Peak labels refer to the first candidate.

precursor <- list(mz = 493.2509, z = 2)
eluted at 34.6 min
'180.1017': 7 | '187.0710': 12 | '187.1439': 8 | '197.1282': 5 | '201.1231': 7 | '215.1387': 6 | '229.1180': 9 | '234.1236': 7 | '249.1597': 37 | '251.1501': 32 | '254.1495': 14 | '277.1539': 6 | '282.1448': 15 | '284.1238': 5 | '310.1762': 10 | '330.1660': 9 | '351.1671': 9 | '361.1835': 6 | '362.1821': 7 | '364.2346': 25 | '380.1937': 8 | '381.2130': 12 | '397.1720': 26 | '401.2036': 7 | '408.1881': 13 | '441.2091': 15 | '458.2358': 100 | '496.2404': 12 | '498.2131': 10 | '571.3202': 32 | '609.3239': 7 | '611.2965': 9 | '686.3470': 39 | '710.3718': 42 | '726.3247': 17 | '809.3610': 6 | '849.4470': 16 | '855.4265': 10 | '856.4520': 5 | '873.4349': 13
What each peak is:
- 187.07: b2+
- 201.12: internal ID-CO
- 229.12: internal ID
- 282.14: b3-H2O+
- 284.12: internal PGE
- 361.18: y3+
- 397.17: b4-H2O+
- 441.21: y4-NH3+
- 458.24: y4+
- 571.32: y5+
- 686.35: y6+
- 856.45: y8+
Potential peptides:
1. EGIDLPGER (99%)
Molecular formula: C41H68N12O16
Monoisotopic mass: 984.4876 Da
Mass error: -0.4 ppm
Bonds covered: 6 of 8
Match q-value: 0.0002
Protein: Penicillin-binding protein 2 (mrdA, Q8KEW6)
Protein positions: 400-408
Organism: Chlorobaculum tepidum
Stretches of unproven order: G7-R9
Probably mixed in: LYTIDAYK, charge 2, m/z 493.76; its peaks: b2+ 277.15, y2+ 310.18, y3+ 381.21, y4+ 496.24, y5+ 609.32, y6+ 710.37, y7+ 873.43

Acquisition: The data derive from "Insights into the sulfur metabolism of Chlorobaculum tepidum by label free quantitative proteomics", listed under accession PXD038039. This one is from Chlorobaculum tepidum TLS. Protease used: trypsin. MS/MS fragmentation: HCD.